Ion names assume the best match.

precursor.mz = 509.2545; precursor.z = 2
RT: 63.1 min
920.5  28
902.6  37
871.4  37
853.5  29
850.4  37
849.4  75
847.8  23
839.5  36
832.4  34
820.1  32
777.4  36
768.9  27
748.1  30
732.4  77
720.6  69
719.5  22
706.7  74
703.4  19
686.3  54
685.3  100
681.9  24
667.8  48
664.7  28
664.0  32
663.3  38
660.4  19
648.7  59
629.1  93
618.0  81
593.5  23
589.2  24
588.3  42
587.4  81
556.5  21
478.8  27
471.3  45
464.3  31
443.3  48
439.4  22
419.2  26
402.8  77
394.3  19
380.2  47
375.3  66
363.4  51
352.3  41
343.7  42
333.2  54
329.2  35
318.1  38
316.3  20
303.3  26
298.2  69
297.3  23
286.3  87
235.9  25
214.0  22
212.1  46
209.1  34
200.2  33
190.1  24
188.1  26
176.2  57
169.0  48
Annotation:
685.3: b7
849.4: y7
298.2: b3
720.6: y6
333.2: y2
686.3: b7 isotope
169.0: b2
850.4: y7 isotope
871.4: b8
853.5: b8-H2O
920.5: y8
316.3: y2-NH3
703.4: y6-NH3
Leading candidate: PAEQTGTWK (98%)
Modifications: none
Calculated monoisotopic mass: 1016.4927 Da
Explained intensity: 24%
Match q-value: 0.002
Termini: one end was not made by the enzyme

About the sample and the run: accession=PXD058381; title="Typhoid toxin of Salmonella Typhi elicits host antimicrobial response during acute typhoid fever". The sample was taken from Homo sapiens. Conditions of this sample: material: blood plasma, immunodepleted of 14 abundant proteins. Digest: trypsin. Acquisition: CID on LTQ Orbitrap Elite. Expect fragment mass errors of up to 0.5 m/z.